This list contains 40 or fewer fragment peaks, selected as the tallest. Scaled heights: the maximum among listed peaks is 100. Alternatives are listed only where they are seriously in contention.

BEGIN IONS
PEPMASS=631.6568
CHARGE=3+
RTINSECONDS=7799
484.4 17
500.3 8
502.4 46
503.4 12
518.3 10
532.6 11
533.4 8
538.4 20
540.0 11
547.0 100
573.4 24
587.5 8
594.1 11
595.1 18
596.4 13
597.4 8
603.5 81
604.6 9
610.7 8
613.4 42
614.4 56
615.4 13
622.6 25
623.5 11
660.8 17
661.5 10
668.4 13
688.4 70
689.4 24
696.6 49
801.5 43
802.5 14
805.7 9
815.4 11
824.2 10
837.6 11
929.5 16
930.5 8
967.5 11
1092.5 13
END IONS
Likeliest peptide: (+57.02)-IIESPAFNYLDAPVMR (favoured, 70%)
Observed mass: 1891.949 Da
Assigned peaks: 500.3 [b4], 502.4 [y4], 503.4 [y4 M+1], 540.0 [y9²⁺], 547.0 [b9²⁺], 573.4 [y5], 603.5 [b10²⁺], 613.4 [y10²⁺], 660.8 [b11²⁺], 668.4 [b6], 688.4 [y6], 689.4 [y6 M+1], 696.6 [b12²⁺], 801.5 [y7], 802.5 [y7 M+1], 805.7 [y14²⁺], 815.4 [b7], 929.5 [b8], 930.5 [b8 M+1]

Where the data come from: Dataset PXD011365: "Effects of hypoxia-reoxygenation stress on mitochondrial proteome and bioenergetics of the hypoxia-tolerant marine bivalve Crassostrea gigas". The sample was prepared from Magallana gigas. Conditions of this sample: material: gill mitochondria; extract: phosphoprotein-enriched mitochondrial proteins. The proteins underwent trypsin digestion. For these spectra the fragmentation method was CID. Fragment masses are of low resolution, good to about 0.5 m/z.